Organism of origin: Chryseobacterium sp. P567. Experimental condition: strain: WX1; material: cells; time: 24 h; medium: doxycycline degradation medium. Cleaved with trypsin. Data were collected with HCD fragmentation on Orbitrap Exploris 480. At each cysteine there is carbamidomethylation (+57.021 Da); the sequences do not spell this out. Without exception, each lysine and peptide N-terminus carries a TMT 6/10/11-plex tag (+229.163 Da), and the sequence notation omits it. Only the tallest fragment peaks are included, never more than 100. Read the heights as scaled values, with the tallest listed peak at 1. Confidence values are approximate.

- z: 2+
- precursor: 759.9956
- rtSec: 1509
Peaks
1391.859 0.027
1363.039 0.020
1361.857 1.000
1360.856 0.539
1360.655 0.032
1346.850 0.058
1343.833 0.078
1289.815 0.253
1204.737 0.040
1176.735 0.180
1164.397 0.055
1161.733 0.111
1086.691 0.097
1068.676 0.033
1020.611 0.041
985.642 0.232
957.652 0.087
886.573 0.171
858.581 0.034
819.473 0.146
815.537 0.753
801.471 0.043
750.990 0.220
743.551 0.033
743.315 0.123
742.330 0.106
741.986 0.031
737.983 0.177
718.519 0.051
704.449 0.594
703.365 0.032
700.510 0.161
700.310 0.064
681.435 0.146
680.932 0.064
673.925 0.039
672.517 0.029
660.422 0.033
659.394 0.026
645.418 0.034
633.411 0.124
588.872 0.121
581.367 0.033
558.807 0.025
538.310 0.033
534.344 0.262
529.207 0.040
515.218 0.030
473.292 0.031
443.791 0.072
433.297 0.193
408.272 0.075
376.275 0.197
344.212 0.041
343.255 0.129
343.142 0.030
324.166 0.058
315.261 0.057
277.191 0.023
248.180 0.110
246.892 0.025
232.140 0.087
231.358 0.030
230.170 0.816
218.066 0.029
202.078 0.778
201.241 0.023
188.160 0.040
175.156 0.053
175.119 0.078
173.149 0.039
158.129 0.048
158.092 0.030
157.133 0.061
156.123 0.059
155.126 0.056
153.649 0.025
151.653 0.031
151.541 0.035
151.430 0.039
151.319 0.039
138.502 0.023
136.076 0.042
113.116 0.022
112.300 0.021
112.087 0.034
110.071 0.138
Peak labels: y1 at 376.275, y2 at 433.297, y3 at 534.344, y4 at 633.411, y5 at 704.449, y6 at 819.473, y7 at 1176.735, y7++ at 588.872, b1 at 343.255, b2 at 700.510, b3 at 815.537, b4 at 886.573, b4++ at 443.791, b5 at 985.642, b6 at 1086.691, y5-NH3++ at 344.212, y6-H2O at 801.471, b6-H2O at 1068.676, a1 at 315.261, a2 at 672.517, a4 at 858.581, a5 at 957.652, prec-H2O++ at 750.990, tag ion at 230.170
Top candidate: LKDAVTGK - 99%
PTMs: only the fixed ones | Formula: C60[13C]12H126N13[15N]3O18 | Theoretical neutral mass: 1517.9750 Da | Precursor mass error: +1.1 ppm | Neutral mass: 1517.977 Da | Residues the ladder does not order: none